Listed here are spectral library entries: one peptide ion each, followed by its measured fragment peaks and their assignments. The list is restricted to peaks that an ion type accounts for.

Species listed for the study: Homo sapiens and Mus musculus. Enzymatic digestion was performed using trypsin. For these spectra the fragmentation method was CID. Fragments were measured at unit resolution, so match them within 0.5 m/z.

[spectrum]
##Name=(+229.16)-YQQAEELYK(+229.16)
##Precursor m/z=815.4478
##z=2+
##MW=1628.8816
mass/charge	abundance	Ion
376.2	0.68	y1
393.2	0.33	b1
521.3	0.54	b2
539.3	0.77	y2
649.3	0.60	b3
652.4	1.00	y3
720.2	0.23	b4
781.5	0.78	y4
806.6	0.87	precursor-H2O^2
849.4	0.52	b5
910.6	0.36	y5
981.6	0.31	y6
1091.4	0.98	b7
1092.4	0.50	b7 isotope
1109.6	0.41	y7
1237.4	0.61	y8
Confidence: 0.99

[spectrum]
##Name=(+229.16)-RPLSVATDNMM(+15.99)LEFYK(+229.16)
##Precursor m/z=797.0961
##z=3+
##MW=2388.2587
mass/charge	abundance	Ion
376.2	0.31	y1
535.3	1.00	b8^2
539.2	0.31	y2
592.4	0.15	b9^2
657.9	0.33	b10^2
666.4	0.15	b4-NH3
686.4	0.43	y3
687.6	0.14	y3 isotope
731.3	0.29	b11^2
787.8	0.22	b12^2
815.4	0.51	y4
852.6	0.56	b13^2
925.9	0.22	b14^2
928.4	0.25	y5
1007.7	0.20	b15^2
1320.4	0.17	y8
Confidence: 0.95

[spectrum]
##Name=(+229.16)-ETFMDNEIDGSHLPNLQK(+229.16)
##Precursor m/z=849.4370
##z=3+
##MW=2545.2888
mass/charge	abundance	Ion
376.3	0.04	y1
539.9	0.04	y7^2
611.9	0.11	y9^2
794.5	0.36	b12-H2O^2
803.5	0.30	b12^2
811.5	0.05	y5-NH3
828.6	1.00	y5
829.6	0.25	y5 isotope
853.5	0.03	b5
859.7	0.04	b13^2
941.5	0.06	y6
967.4	0.06	b6
1096.4	0.08	b7
1209.7	0.05	b8
1324.4	0.16	b9
1325.3	0.07	b9 isotope
1381.5	0.03	b10
1468.4	0.11	b11
1469.3	0.06	b11 isotope
Confidence: 0.99

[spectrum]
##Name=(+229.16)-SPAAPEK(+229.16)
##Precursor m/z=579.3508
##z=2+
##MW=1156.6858
mass/charge	abundance	Ion
289.1	0.23	a1
317.1	0.79	b1
376.2	0.38	y1
377.4	0.04	y1 isotope
421.3	0.07	y6^2
485.2	0.21	b3
528.2	0.13	a4
556.2	0.60	b4
557.1	0.19	b4 isotope
570.3	0.65	precursor-H2O^2
602.2	1.00	y3
603.3	0.24	y3 isotope
673.1	0.21	y4
744.4	0.11	y5
782.3	0.19	b6
783.2	0.05	b6 isotope
Confidence: 0.95

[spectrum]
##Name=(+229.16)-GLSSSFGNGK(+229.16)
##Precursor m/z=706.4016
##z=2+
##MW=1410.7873
mass/charge	abundance	Ion
287.3	0.12	b1
372.3	0.12	a2
400.1	0.14	b2
433.4	0.13	y2
487.2	0.12	b3
574.4	0.13	b4
604.3	0.29	y4
661.4	0.15	b5
697.7	1.00	precursor-H2O^2
751.5	0.20	y5
808.4	0.07	b6
838.6	0.15	y6
925.5	0.14	y7
979.5	0.12	b8
1012.5	0.28	y8
1013.3	0.08	y8 isotope
Confidence: 0.99